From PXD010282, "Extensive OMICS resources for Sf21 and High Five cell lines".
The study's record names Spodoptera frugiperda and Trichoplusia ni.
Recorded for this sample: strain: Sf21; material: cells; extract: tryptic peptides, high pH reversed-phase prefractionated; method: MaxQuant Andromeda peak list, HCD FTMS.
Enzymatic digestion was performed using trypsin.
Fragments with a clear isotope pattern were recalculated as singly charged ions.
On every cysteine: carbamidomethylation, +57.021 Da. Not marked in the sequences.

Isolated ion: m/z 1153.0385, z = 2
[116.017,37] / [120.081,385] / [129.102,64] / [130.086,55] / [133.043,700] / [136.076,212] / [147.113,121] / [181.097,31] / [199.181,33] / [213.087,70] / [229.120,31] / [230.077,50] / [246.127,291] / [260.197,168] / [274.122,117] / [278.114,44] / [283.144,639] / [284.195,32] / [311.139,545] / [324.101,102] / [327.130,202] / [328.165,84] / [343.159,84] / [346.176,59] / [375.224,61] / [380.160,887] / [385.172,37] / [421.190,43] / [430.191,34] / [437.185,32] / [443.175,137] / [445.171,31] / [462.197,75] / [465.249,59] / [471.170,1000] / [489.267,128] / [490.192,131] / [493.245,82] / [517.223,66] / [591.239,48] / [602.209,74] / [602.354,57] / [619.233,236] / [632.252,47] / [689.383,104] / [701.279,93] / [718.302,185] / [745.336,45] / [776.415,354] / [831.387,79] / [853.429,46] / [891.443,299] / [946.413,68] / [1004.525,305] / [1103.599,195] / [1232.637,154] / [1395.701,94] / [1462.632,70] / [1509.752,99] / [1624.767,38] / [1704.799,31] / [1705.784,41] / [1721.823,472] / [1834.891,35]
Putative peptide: FYCLPDNYEVIDSSLNDIK
Conf.: 99%
Modified residues: only the fixed ones | Chemical formula: C103H153N23O35S | Calculated monoisotopic mass: 2304.0620 Da | Error: +0.2 ppm | Matched intensity: 79% | Cleavages seen: 17 of 18 | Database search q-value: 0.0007 | Measured neutral mass: 2304.062 Da
Fragment ions:
[116.017,37] = n/a / [120.081,385] = immonium F / [129.102,64] = y1-18 / [130.086,55] = y1-17 / [133.043,700] = immonium C(cam) / [136.076,212] = immonium Y / [147.113,121] = y1 / [181.097,31] = n/a / [199.181,33] = n/a / [213.087,70] = internal-PD / [229.120,31] = internal-EV / [230.077,50] = internal-DN / [246.127,291] = internal-CL-28 / [260.197,168] = y2 / [274.122,117] = internal-CL / [278.114,44] = internal-NY / [283.144,639] = a2 / [284.195,32] = n/a / [311.139,545] = b2 / [324.101,102] = internal-YC / [327.130,202] = internal-PDN / [328.165,84] = n/a / [343.159,84] = internal-LND / [346.176,59] = n/a / [375.224,61] = y3 / [380.160,887] = n/a / [385.172,37] = n/a / [421.190,43] = n/a / [430.191,34] = internal-SLND / [437.185,32] = internal-YCL / [443.175,137] = a3 / [445.171,31] = n/a / [462.197,75] = n/a / [465.249,59] = n/a / [471.170,1000] = b3 / [489.267,128] = y4 / [490.192,131] = internal-PDNY / [493.245,82] = n/a / [517.223,66] = n/a / [591.239,48] = n/a / [602.209,74] = n/a / [602.354,57] = y5 / [619.233,236] = internal-PDNYE / [632.252,47] = n/a / [689.383,104] = y6 / [701.279,93] = n/a / [718.302,185] = internal-PDNYEV / [745.336,45] = n/a / [776.415,354] = y7 / [831.387,79] = n/a / [853.429,46] = n/a / [891.443,299] = y8 / [946.413,68] = n/a / [1004.525,305] = y9 / [1103.599,195] = y10 / [1232.637,154] = y11 / [1395.701,94] = y12 / [1462.632,70] = n/a / [1509.752,99] = y13 / [1624.767,38] = y14 / [1704.799,31] = y15-17 / [1705.784,41] = n/a / [1721.823,472] = y15 / [1834.891,35] = y16